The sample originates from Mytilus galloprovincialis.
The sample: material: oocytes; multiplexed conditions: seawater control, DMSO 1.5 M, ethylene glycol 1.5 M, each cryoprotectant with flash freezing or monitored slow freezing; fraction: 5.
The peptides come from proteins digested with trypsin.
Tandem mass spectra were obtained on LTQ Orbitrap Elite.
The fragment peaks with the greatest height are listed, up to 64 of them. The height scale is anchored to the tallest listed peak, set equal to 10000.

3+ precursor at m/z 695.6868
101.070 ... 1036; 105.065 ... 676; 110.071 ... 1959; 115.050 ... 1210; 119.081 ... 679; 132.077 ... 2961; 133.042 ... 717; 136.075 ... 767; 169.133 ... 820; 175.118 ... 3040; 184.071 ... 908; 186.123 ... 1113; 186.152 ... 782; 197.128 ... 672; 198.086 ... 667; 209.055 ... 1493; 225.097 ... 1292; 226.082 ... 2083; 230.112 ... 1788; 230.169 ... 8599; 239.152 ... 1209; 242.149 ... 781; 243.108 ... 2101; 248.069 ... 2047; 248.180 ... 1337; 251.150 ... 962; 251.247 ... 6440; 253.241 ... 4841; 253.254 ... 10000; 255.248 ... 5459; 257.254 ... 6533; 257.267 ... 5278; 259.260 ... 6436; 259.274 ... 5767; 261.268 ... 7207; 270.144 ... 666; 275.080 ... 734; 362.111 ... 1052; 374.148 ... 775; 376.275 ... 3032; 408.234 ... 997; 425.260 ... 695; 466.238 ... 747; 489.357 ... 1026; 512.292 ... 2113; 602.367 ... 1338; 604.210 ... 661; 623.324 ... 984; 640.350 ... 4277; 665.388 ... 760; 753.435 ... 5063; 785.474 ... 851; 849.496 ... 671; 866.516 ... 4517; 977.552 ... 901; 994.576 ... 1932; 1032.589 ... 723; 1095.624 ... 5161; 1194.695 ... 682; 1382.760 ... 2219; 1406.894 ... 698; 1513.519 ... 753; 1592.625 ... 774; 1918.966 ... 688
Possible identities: {"NQSC(+57.02)NVSTVTQLIQSHIR": 0.99}
Chemical formula: C85H145N29O30S
Calculated mass: 2084.0433 Da
Precursor mass error: -2.3 ppm
Source protein: ATP-binding cassette, subfamily A (ABC1), member 3 (MGAL_10B056022, A0A8B6BL19)
Measured neutral mass: 2084.039 Da
Order taken from the database: N1-Q2, S3-N5, S7-T8, H16-I17
Ions assigned: 1095.624: y9 | 753.435: y6 | 866.516: y7 | 640.350: y5 | 175.118: y1 | 1382.760: y12 | 512.292: y4 | 243.108: b2 | 226.082: b2-17 | 110.071: immonium H | 994.576: y8 | 225.097: b2-18 | 362.111: SC(+57.02)N internal | 101.070: immonium Q | 408.234: y3-17 | 623.324: y5-17 | 977.552: y8-17 | 374.148: C(+57.02)NV internal | 466.238: IQSH internal | 133.042: immonium C(cam) | 425.260: y3 | 1194.695: y10 | 849.496: y7-17 | 604.210: b5